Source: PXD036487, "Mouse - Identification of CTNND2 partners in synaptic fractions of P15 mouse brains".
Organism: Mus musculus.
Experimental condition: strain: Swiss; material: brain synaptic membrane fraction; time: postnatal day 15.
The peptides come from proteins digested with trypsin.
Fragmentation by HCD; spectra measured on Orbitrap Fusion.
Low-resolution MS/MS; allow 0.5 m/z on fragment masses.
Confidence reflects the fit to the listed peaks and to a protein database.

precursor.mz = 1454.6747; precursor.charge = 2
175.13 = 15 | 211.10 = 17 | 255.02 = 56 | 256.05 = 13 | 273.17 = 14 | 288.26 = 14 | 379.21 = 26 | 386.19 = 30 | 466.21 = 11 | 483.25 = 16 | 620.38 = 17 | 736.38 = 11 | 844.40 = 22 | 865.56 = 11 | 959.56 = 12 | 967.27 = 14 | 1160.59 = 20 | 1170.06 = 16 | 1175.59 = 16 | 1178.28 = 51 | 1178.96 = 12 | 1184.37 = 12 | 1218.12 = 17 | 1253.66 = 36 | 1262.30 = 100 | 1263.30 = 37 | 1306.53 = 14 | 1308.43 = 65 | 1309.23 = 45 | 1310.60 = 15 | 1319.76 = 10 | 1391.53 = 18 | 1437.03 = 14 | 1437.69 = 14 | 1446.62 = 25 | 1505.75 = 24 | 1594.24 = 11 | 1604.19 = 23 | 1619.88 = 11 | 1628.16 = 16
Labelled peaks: 175.13 -> y(1) +R | 288.26 -> y(2) +I | 620.38 -> y(6) | 844.40 -> y(8) +SH | 959.56 -> y(9) +D | 1175.59 -> y(11) +SE | 1306.53 -> y(12) +M | 1505.75 -> y(14) +AQ | 1619.88 -> y(15) +N | 1178.28 -> y(21) 2+ | 1262.30 -> y(23) 2+ +PA | 273.17 -> b(2) +(ac)-TE | 386.19 -> b(3) +I | 483.25 -> b(4) +P | 865.56 -> y(16)-H2O 2+ | 255.02 -> b(2)-H2O | 466.21 -> b(4)-NH3 | 736.38 -> a(7)
Best candidate: (ac)-TEIPAPLSYFQNAQMSEDSHSSSAIR
Chance of being right: 0.99
Could also be: n/a
Mass error: +0.1 ppm
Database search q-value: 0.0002
From protein: Presenilin-1 (Psen1, P49769)
Location: 2-27
Taxon: Mus musculus
Precursor neutral mass: 2907.335 Da
Order not shown by the fragments: T1-E2, P6-Q11, A13-Q14, S16-E17, S19-H20, S21-A24